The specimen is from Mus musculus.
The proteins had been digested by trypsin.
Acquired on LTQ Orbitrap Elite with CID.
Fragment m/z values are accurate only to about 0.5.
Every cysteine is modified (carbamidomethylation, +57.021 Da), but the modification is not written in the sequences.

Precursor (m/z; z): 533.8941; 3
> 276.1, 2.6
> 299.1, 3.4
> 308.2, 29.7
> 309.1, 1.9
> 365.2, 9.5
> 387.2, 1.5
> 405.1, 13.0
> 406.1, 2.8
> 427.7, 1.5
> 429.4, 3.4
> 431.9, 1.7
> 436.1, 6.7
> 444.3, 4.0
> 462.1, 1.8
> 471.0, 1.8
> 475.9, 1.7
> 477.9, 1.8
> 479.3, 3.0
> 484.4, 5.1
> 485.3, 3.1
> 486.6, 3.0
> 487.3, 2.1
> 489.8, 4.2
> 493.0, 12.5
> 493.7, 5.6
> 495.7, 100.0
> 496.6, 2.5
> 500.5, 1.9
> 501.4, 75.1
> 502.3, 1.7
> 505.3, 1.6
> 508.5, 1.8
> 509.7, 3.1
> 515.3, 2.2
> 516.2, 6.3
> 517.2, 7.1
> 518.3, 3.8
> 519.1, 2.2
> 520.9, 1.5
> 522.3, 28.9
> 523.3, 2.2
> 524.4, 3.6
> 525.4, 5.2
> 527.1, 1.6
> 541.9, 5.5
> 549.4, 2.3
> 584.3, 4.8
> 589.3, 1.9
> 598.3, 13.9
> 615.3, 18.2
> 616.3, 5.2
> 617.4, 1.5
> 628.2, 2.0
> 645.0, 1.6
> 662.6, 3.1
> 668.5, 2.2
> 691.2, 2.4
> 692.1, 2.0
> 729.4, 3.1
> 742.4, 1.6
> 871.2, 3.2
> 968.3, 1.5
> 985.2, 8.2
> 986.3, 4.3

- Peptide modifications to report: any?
  Yes; phosphorylation on S1.

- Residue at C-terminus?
  The residue is arginine (R).

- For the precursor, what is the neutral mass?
  Neutral mass = 3 × (m/z − 1.00728) = 1598.660 Da.

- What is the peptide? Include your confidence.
  S[+79.9663]PDFTNENPLETR
Certainty: 99%

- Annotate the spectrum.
  276.1 -> y2 +TR, 405.1 -> y3 +E, 615.3 -> y5 +PL, 308.2 -> y5(2+), 729.4 -> y6 +N, 365.2 -> y6(2+), 486.6 -> y8(2+) +NE, 668.5 -> y11(2+) +DFT, 871.2 -> b7, 436.1 -> b7(2+), 985.2 -> b8 +N, 662.6 -> b11(2+) +PLE, 444.3 -> b8-H3PO4(2+), 493.0 -> b8(2+) or b9-H3PO4(2+), 598.3 -> b10(2+) or y5-NH3, 501.4 -> parent-H3PO4(3+), 406.1 -> y3 isotope, 616.3 -> y5 isotope, 986.3 -> b8 isotope

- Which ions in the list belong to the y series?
  y2, y3, y5, y6, y8 and y11.

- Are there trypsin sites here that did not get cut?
  Missed cleavages: none.

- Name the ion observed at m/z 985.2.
  The ion b8 gives the peak at m/z 985.2; it corresponds to the first 8 residues (SPDFTNEN), charge 1+.